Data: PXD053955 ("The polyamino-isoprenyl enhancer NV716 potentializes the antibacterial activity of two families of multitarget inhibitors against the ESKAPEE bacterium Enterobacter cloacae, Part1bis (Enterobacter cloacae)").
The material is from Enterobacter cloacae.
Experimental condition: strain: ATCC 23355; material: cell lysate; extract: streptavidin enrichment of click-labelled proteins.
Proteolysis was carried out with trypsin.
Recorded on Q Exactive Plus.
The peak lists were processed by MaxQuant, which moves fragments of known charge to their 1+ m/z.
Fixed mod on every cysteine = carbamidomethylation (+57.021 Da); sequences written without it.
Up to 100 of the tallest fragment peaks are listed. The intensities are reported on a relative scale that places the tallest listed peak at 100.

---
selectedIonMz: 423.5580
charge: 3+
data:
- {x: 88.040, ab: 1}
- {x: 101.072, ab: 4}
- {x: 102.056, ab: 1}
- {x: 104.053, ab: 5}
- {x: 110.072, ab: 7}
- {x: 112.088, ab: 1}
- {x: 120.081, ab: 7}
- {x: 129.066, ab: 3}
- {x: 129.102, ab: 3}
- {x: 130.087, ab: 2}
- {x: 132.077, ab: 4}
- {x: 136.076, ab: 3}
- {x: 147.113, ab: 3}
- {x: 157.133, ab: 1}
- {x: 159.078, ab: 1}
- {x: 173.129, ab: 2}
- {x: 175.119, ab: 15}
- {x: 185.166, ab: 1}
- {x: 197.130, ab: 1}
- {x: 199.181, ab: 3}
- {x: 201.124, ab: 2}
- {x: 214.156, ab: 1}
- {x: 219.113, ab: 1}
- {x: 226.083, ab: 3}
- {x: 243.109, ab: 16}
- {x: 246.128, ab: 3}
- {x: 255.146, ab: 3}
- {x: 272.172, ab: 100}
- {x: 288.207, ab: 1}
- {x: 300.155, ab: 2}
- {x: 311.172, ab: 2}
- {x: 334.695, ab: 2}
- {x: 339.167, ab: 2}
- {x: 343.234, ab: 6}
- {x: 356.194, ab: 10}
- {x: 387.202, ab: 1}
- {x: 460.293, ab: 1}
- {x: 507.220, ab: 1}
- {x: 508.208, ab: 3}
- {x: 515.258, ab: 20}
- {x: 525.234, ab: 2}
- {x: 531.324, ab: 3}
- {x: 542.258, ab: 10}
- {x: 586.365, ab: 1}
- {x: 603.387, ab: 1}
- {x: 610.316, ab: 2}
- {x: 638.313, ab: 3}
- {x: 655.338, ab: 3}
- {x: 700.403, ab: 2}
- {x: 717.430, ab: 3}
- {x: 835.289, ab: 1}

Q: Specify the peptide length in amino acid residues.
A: Number of residues: 12.

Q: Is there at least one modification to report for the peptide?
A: Nope.

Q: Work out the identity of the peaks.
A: y1 +R = 175.119, y2 +P = 272.172, y3 +D = 387.202, y5 +GA = 515.258, b2 +NQ = 243.109, b3 +I = 356.194, b5 +AD = 542.258, b6 +L = 655.338, y2-NH3 = 255.146, b2-NH3 = 226.083, b3-NH3 = 339.167, b5-NH3 = 525.234, b6-NH3 = 638.313, int(GA) = 129.066, int(IAD) = 300.155, immonium D = 88.040, immonium Q = 101.072, immonium R-NH3 = 112.088

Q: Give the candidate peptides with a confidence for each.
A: NQIADLVGADPR, confident, 99%

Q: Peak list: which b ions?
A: b2, b3, b5 and b6.

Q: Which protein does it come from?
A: Cysteine desulfurase IscS (iscS, A0AA42QW76), residues 56 to 67.

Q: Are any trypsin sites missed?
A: No missed cleavages.

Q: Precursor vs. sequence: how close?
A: Theory gives m/z 423.5580; the error is then +0.1 ppm.